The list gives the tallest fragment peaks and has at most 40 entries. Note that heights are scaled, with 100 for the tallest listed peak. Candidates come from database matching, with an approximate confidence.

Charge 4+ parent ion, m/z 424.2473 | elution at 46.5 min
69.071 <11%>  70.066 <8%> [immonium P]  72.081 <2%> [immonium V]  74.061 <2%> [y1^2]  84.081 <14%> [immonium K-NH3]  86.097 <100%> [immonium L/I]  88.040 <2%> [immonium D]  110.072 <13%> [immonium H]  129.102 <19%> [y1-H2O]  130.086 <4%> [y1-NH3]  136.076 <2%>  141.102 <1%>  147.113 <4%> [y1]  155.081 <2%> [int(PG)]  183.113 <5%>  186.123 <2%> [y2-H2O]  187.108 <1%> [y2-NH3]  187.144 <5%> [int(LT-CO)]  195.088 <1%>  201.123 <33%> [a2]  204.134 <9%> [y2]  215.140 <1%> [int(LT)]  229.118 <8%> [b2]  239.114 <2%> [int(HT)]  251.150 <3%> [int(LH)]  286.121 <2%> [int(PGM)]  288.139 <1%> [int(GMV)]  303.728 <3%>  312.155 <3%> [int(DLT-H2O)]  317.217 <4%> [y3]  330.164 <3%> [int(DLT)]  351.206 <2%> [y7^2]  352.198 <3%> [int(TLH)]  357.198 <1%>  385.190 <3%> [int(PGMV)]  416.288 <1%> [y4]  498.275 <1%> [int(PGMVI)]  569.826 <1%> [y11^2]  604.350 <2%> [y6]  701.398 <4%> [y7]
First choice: IDLTLHTAKPGMVIGK [almost certain, 98%]
Molecular formula: C76H132N20O21S
Theoretical neutral mass: 1692.9597 Da
Error: +0.3 ppm
Bond coverage: 8 of 15
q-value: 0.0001
Protein: Small ribosomal subunit protein uS3 (rpsC, A0A3F3H220)
Location: 65-80
Protein's organism: Fructobacillus tropaeoli
Observed mass: 1692.960 Da
Residues the ladder does not order: I1-D2, L3-L5, H6-K9, G11-M12

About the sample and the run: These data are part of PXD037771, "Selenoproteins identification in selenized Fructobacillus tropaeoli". Species of origin: Fructobacillus tropaeoli. Recorded for this sample: strain: CRL 2034; material: cell-free extract; medium: MRSf; time: 24 h growth; extract: size-exclusion chromatography selenium peak fraction, trypsin digest. The digesting enzyme was trypsin. Precursors were fragmented using HCD; instrument: Q Exactive HF.